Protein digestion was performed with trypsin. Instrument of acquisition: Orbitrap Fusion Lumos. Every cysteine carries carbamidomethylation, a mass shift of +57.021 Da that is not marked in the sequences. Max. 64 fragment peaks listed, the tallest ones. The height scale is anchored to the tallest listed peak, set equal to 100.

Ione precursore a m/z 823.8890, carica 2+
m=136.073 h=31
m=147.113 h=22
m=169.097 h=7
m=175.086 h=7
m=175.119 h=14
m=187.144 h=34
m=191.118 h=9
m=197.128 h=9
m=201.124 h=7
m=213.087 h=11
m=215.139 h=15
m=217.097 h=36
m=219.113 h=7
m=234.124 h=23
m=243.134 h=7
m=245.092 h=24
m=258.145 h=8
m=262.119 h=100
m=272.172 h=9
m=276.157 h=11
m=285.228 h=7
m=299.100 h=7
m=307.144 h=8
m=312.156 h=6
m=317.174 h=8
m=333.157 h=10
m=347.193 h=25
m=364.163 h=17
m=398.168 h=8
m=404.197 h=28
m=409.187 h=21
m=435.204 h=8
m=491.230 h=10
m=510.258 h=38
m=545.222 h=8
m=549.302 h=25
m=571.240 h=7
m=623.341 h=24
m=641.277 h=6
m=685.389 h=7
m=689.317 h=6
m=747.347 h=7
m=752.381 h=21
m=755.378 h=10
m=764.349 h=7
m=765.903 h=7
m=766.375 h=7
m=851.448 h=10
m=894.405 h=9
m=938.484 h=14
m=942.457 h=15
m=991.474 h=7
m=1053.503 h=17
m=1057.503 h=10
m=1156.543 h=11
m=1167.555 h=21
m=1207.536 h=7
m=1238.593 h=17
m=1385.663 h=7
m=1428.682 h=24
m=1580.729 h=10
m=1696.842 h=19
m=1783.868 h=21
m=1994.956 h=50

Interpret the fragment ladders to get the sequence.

A precursor at m/z 823.8890 with charge 2+ means a neutral mass of 1645.763 Da.

Series: y; read from: C-terminus; start: water plus a proton (19.018):
y1 147.113: +128.095 = K
y2 276.157: +129.044 = E
y3 347.193: +71.036 = A
y4 510.258: +163.065 = Y
y5 623.341: +113.083 = L/I
y6 752.381: +129.040 = E
y7 851.448: +99.067 = V
y8 938.484: +87.036 = S
y9 1053.503: +115.019 = D
y10 1167.555: +114.052 = N
y11 1238.593: +71.038 = A
y12 1385.663: +147.070 = F
Difference between MH+ and the last y ion: 261.11 = maybe F + N; order not shown

b-ion series, N-terminus onward, starting at 1.007 (a proton):
b2 262.119: +261.112 = maybe F + N; order not shown
b3 409.187: +147.068 = F

Sequence with mass gaps: [gap 261.112]FANDSVELYAEK. Any L could be I.

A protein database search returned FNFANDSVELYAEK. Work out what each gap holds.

FN weighs 261.111, for the gap of 261.112.
Total: 1645.762 Da calculated, 1645.763 Da from the precursor.

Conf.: near certain, 99%
Peak identities:
- imm Y, 136.073
- y1, 147.113
- int. FA-CO, 191.118
- int. EL-CO, 215.139
- int. FA, 219.113
- a2, 234.124
- int. EL, 243.134
- b2-NH3, 245.092
- y2-H2O, 258.145
- b2, 262.119
- y2, 276.157
- int. NFA, 333.157
- y3, 347.193
- b3, 409.187
- y4, 510.258
- y5, 623.341
- y6, 752.381
- y7, 851.448
- y8, 938.484
- y9, 1053.503
- y10, 1167.555
- y11, 1238.593
- y12, 1385.663